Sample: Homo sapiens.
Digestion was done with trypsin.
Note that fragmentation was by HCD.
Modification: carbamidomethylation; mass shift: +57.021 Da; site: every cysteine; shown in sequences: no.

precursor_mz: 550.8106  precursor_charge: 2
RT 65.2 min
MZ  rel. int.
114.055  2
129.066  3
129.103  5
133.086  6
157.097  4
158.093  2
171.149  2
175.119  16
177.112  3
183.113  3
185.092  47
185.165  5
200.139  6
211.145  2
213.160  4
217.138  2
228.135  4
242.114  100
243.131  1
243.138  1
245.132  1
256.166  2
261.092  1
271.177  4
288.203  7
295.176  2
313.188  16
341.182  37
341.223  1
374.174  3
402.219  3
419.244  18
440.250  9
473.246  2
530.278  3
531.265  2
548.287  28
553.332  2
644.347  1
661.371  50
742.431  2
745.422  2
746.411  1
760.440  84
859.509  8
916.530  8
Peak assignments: b_1 (114.055), int. AG (129.066), a_2 (157.097), y_1-NH3 (158.093), y_1 (175.119), b_2 (185.092), int. VL-CO (185.165), int. VL (213.160), int. MI-CO (217.138), int. AGV (228.135), b_3 (242.114), int. MI (245.132), int. GVV (256.166), int. EM (261.092), y_2-NH3 (271.177), y_2 (288.203), a_4 (313.188), b_4 (341.182), int. LEM (374.174), y_3-NH3 (402.219), y_3 (419.244), b_5 (440.250), int. VLEM (473.246), y_4-H2O (530.278), y_4-NH3 (531.265), y_4 (548.287), b_6 (553.332), y_5-NH3 (644.347), y_5 (661.371), y_6-H2O (742.431), y_6 (760.440), y_7 (859.509), y_8 (916.530)
Interpretation: [Acetyl]-AAGVVLEMIR, probability 99%
Calculated monoisotopic mass: 1099.6060 Da; Intensity explained: 93%; Bonds covered: 9 of 9; Source protein: RuvB-like 2 (RUVBL2, Q9Y230); Protein positions: 55-64; Protein's organism: Homo sapiens